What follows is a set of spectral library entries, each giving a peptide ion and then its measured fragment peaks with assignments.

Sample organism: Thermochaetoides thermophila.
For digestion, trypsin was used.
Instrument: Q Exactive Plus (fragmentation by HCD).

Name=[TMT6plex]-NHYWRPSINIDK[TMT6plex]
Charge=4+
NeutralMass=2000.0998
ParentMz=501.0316
110.071, Intensität 0.12 "immonium H"
136.075, Intensität 0.22 "immonium Y"
141.102, Intensität 0.03
200.139, Intensität 0.05
204.134, Intensität 0.03
216.134, Intensität 0.03
227.142, Intensität 0.14
230.170, Intensität 0.17 "intact tag"
241.139, Intensität 0.09 "b2++"
248.180, Intensität 0.17
261.155, Intensität 0.06
270.178, Intensität 0.05
284.175, Intensität 0.03
308.673, Intensität 0.03
322.671, Intensität 0.03 "b3++"
327.166, Intensität 0.03
344.212, Intensität 0.15 "b1"
372.186, Intensität 0.03
376.275, Intensität 0.67 "y1"
390.871, Intensität 0.08 "b7+++"
419.234, Intensität 0.08
430.285, Intensität 0.05
453.276, Intensität 0.08 "a2"
466.580, Intensität 0.11 "b9+++"
471.775, Intensität 0.04
472.025, Intensität 0.05
481.271, Intensität 0.32 "b2"
485.248, Intensität 0.04 "b5-NH3++"
489.268, Intensität 0.12
490.301, Intensität 0.04
491.302, Intensität 1.00 "y2"
491.889, Intensität 0.03
493.761, Intensität 0.10 "b5++"
567.344, Intensität 0.04
571.806, Intensität 0.10
576.798, Intensität 0.10 "b7-H2O++"
585.803, Intensität 0.31 "b7++"
604.386, Intensität 0.19 "y3"
612.360, Intensität 0.03
614.371, Intensität 0.08
619.369, Intensität 0.04
619.840, Intensität 0.03
627.846, Intensität 0.03
628.348, Intensität 0.47
628.697, Intensität 0.15
633.836, Intensität 0.03 "b8-NH3++"
642.346, Intensität 0.30 "b8++"
644.334, Intensität 0.04 "b3"
650.858, Intensität 0.05
657.395, Intensität 0.04
666.391, Intensität 0.10
670.880, Intensität 0.06 "y9-NH3++"
677.366, Intensität 0.04
679.393, Intensität 0.16 "y9++"
685.370, Intensität 0.17
690.855, Intensität 0.07 "b9-NH3++"
698.864, Intensität 0.05
699.367, Intensität 0.94 "b9++"
718.430, Intensität 0.05 "y4"
729.396, Intensität 0.05
752.411, Intensität 0.03 "y10-NH3++"
754.397, Intensität 0.05
760.924, Intensität 0.07 "y10++"
822.462, Intensität 0.04
//
Chance of being right: 99%

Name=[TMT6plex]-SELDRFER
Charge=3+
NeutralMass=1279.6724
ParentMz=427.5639
110.071, Intensität 0.14
112.087, Intensität 0.19 "immonium R-NH3"
115.086, Intensität 0.09
116.070, Intensität 0.07
120.081, Intensität 0.20 "immonium F"
158.092, Intensität 0.10 "y1-NH3"
159.091, Intensität 0.05
173.467, Intensität 0.08
175.119, Intensität 0.70 "y1"
230.170, Intensität 0.33 "intact tag"
232.491, Intensität 0.08
248.180, Intensität 0.12
255.108, Intensität 0.08
289.206, Intensität 0.05 "a1"
295.655, Intensität 0.11 "y4-NH3++"
304.169, Intensität 0.71 "y4++"
317.201, Intensität 0.22 "b1"
329.238, Intensität 0.05
334.228, Intensität 0.06
353.169, Intensität 0.06 "y5-NH3++"
376.275, Intensität 0.26
397.750, Intensität 0.09
401.735, Intensität 0.05
401.877, Intensität 0.06
405.749, Intensität 0.10
407.881, Intensität 0.09
415.731, Intensität 0.24 "b5++"
418.223, Intensität 0.27 "y6++"
418.250, Intensität 0.22 "a2"
421.560, Intensität 0.08 "precursor-H2O+++"
433.220, Intensität 0.06 "y3-H2O"
434.201, Intensität 0.06 "y3-NH3"
446.244, Intensität 1.00 "b2"
451.229, Intensität 0.51 "y3"
461.214, Intensität 0.06
466.296, Intensität 0.06
473.328, Intensität 0.12
475.268, Intensität 0.07
482.744, Intensität 0.06 "y7++"
526.261, Intensität 0.17
531.330, Intensität 0.06 "a3"
539.789, Intensität 0.25
548.282, Intensität 0.05
553.271, Intensität 0.05
553.787, Intensität 0.21 "b7++"
554.773, Intensität 0.11
559.328, Intensität 0.24 "b3"
561.779, Intensität 0.05
562.283, Intensität 0.28
562.788, Intensität 0.57
563.286, Intensität 0.58
590.304, Intensität 0.21 "y4-NH3"
632.330, Intensität 0.07
662.322, Intensität 0.06
674.355, Intensität 0.45 "b4"
680.335, Intensität 0.05
691.381, Intensität 0.15
705.331, Intensität 0.42 "y5-NH3"
813.429, Intensität 0.08 "b5-NH3"
818.416, Intensität 0.17 "y6-NH3"
830.527, Intensität 0.05
832.544, Intensität 0.12
947.457, Intensität 0.08 "y7-NH3"
952.445, Intensität 0.05
//
Chance of being right: 99%

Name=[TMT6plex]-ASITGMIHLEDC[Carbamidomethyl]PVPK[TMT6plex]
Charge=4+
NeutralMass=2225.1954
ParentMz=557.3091
110.071, Intensität 0.08 "immonium H"
116.016, Intensität 0.03
120.080, Intensität 0.03
133.043, Intensität 0.04 "immonium C(cam)"
157.133, Intensität 0.02
169.133, Intensität 0.12
173.470, Intensität 0.04
185.128, Intensität 0.02
230.170, Intensität 0.08 "intact tag"
237.167, Intensität 0.08 "y2++"
251.149, Intensität 0.02 "internal IH"
256.165, Intensität 0.02
271.128, Intensität 0.02
328.149, Intensität 0.05
362.202, Intensität 0.03
376.275, Intensität 0.14 "y1"
388.238, Intensität 0.02 "b2"
397.720, Intensität 0.03
427.218, Intensität 0.02
441.264, Intensität 0.02
447.311, Intensität 0.04
454.263, Intensität 0.02
472.325, Intensität 0.04
473.327, Intensität 1.00 "y2"
481.268, Intensität 0.01
481.803, Intensität 0.01
489.780, Intensität 0.02
495.218, Intensität 0.02 "internal HLED"
501.322, Intensität 0.05 "b3"
506.793, Intensität 0.02
512.302, Intensität 0.03
520.790, Intensität 0.18 "b8++"
525.318, Intensität 0.09
560.396, Intensität 0.03
574.853, Intensität 0.03
577.332, Intensität 0.09 "b9++"
623.362, Intensität 0.01
626.345, Intensität 0.13
631.875, Intensität 0.03
632.373, Intensität 0.03
638.370, Intensität 0.04
641.854, Intensität 0.11 "b10++"
659.388, Intensität 0.02 "b5"
659.432, Intensität 0.02
689.441, Intensität 0.05
689.890, Intensität 0.02
690.367, Intensität 0.02 "b11-H2O++"
698.869, Intensität 0.02
699.367, Intensität 0.35 "b11++"
707.881, Intensität 0.15
733.878, Intensität 0.17
742.361, Intensität 0.02
765.385, Intensität 0.21
770.873, Intensität 0.01
774.919, Intensität 0.04
775.421, Intensität 0.04
779.382, Intensität 0.28 "b12++"
790.431, Intensität 0.09 "b6"
794.432, Intensität 0.03
810.438, Intensität 0.04
810.939, Intensität 0.04
867.478, Intensität 0.02
903.515, Intensität 0.16 "b7"
1040.574, Intensität 0.03 "b8"
//
Chance of being right: 90%

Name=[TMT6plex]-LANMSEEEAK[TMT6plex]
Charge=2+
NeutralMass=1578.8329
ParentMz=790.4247
173.149, Intensität 0.06
173.460, Intensität 0.07
173.470, Intensität 0.29
176.159, Intensität 0.08
188.159, Intensität 0.06
230.169, Intensität 1.00 "intact tag"
248.180, Intensität 0.09
315.259, Intensität 0.23 "a1"
329.238, Intensität 0.06
343.253, Intensität 0.36 "b1"
358.227, Intensität 0.08
376.274, Intensität 0.36 "y1"
414.290, Intensität 0.24 "b2"
433.297, Intensität 0.07
447.312, Intensität 0.26 "y2"
500.846, Intensität 0.11
528.333, Intensität 0.23 "b3"
529.316, Intensität 0.16
576.353, Intensität 0.14 "y3"
586.414, Intensität 0.08
601.387, Intensität 0.15
631.379, Intensität 0.07 "a4"
659.375, Intensität 0.15 "b4"
687.385, Intensität 0.06 "y4-H2O"
705.397, Intensität 0.18 "y4"
714.398, Intensität 0.06
746.407, Intensität 0.10 "b5"
748.417, Intensität 0.16
757.939, Intensität 0.06
773.393, Intensität 0.15
774.397, Intensität 0.27
780.936, Intensität 0.07
781.418, Intensität 0.29 "precursor-H2O++"
781.910, Intensität 0.32 "precursor-NH3++"
785.132, Intensität 0.10
827.480, Intensität 0.05
834.437, Intensität 0.09 "y5"
875.448, Intensität 0.14 "b6"
921.471, Intensität 0.28 "y6"
955.541, Intensität 0.05
978.507, Intensität 0.10
1004.489, Intensität 0.16 "b7"
1050.577, Intensität 0.11
1052.506, Intensität 0.14 "y7"
1071.119, Intensität 0.07
1098.621, Intensität 0.06
1106.638, Intensität 0.09
1107.135, Intensität 0.18
1133.530, Intensität 0.25 "b8"
1166.552, Intensität 0.22 "y8"
1204.573, Intensität 0.15 "b9"
1222.580, Intensität 0.09
1237.592, Intensität 0.34 "y9"
1250.634, Intensität 0.09
1350.678, Intensität 0.19
1370.712, Intensität 0.07
1405.687, Intensität 0.08
1406.699, Intensität 0.09
1407.707, Intensität 0.10
1420.736, Intensität 0.08
1421.727, Intensität 0.28
1422.717, Intensität 0.61
1424.721, Intensität 0.63
1425.720, Intensität 0.70
//
Chance of being right: 99%

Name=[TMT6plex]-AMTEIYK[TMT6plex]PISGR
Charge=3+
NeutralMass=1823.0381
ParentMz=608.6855
110.070, Intensität 0.06
120.080, Intensität 0.16
136.075, Intensität 0.06 "immonium Y"
141.101, Intensität 0.05
173.464, Intensität 0.23
173.473, Intensität 0.07
175.118, Intensität 0.11 "y1"
204.134, Intensität 0.15
230.170, Intensität 0.40 "intact tag"
248.180, Intensität 0.14
273.211, Intensität 0.05 "a1"
301.206, Intensität 0.12 "b1"
302.144, Intensität 0.07 "y3-NH3"
351.201, Intensität 0.09
376.275, Intensität 0.19
432.247, Intensität 0.07 "b2"
473.327, Intensität 0.04
475.342, Intensität 0.07
505.317, Intensität 0.09
512.281, Intensität 0.06 "y5-NH3"
521.326, Intensität 0.04
529.307, Intensität 0.26 "y5"
581.860, Intensität 0.13 "y8++"
594.012, Intensität 0.04
602.682, Intensität 0.05 "precursor-H2O+++"
618.401, Intensität 0.04
623.320, Intensität 0.05
634.379, Intensität 0.04
645.350, Intensität 0.07
645.599, Intensität 0.17
645.854, Intensität 0.14
646.323, Intensität 0.06
647.327, Intensität 0.08
647.872, Intensität 0.04
648.375, Intensität 0.44 "b7++"
658.367, Intensität 0.04
662.335, Intensität 0.23 "b4"
671.464, Intensität 0.06
696.902, Intensität 0.11 "b8++"
717.360, Intensität 0.16
718.363, Intensität 0.18
739.943, Intensität 0.08
753.940, Intensität 0.06
758.386, Intensität 0.09
762.427, Intensität 0.16 "y11++"
775.417, Intensität 0.10 "b5"
797.456, Intensität 0.06
797.944, Intensität 0.13
798.444, Intensität 0.21
825.459, Intensität 0.13 "b11++"
833.462, Intensität 0.22
833.960, Intensität 0.84
834.966, Intensität 1.00
837.438, Intensität 0.06
860.128, Intensität 0.10
864.419, Intensität 0.10
865.431, Intensität 0.22
886.574, Intensität 0.05 "y6"
938.485, Intensität 0.05 "b6"
955.510, Intensität 0.04
1012.498, Intensität 0.06
1050.639, Intensität 0.04
1509.793, Intensität 0.04
1510.799, Intensität 0.05
//
Chance of being right: 99%

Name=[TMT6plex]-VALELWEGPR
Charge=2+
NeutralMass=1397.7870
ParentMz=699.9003
110.071, Intensität 0.07
112.087, Intensität 0.04 "immonium R-NH3"
120.080, Intensität 0.12
136.075, Intensität 0.05
158.092, Intensität 0.04 "y1-NH3"
159.091, Intensität 0.16 "immonium W"
173.149, Intensität 0.04
173.466, Intensität 0.12
175.118, Intensität 0.16 "y1"
176.159, Intensität 0.04
215.113, Intensität 0.05
230.170, Intensität 0.77 "intact tag"
241.118, Intensität 0.04
248.180, Intensität 0.09
255.145, Intensität 0.27 "y2-NH3"
272.171, Intensität 0.08 "y2"
301.243, Intensität 0.35 "a1"
312.166, Intensität 0.37 "y3-NH3"
329.192, Intensität 0.93 "y3"
329.237, Intensität 0.48 "b1"
372.278, Intensität 0.05 "a2"
376.274, Intensität 0.09
400.274, Intensität 0.34 "b2"
423.196, Intensität 0.04
441.208, Intensität 0.09 "y4-NH3"
458.235, Intensität 0.06 "y4"
485.366, Intensität 0.03 "a3"
489.359, Intensität 0.06
513.359, Intensität 0.23 "b3"
614.407, Intensität 0.07 "a4"
618.700, Intensität 0.04
627.289, Intensität 0.06 "y5-NH3"
642.401, Intensität 0.70 "b4"
644.313, Intensität 0.10 "y5"
661.412, Intensität 0.05
677.400, Intensität 0.03
678.889, Intensität 0.12
690.895, Intensität 0.12 "precursor-H2O++"
707.353, Intensität 0.04
727.494, Intensität 0.04 "a5"
754.483, Intensität 0.04
755.485, Intensität 0.76 "b5"
757.397, Intensität 0.38 "y6"
806.425, Intensität 0.04
827.494, Intensität 0.07
877.480, Intensität 0.04
886.440, Intensität 0.23 "y7"
897.573, Intensität 0.03
913.571, Intensität 0.11 "a6"
941.563, Intensität 0.32 "b6"
974.561, Intensität 0.05
999.524, Intensität 0.29 "y8"
1024.543, Intensität 0.03
1042.613, Intensität 0.07
1070.566, Intensität 1.00 "y9"
1127.628, Intensität 0.14 "b8"
1169.629, Intensität 0.27
1223.645, Intensität 0.04
1224.652, Intensität 0.06
1226.649, Intensität 0.05
1240.667, Intensität 0.23
1241.667, Intensität 0.83
1243.674, Intensität 0.79
1244.675, Intensität 0.86
//
Chance of being right: 99%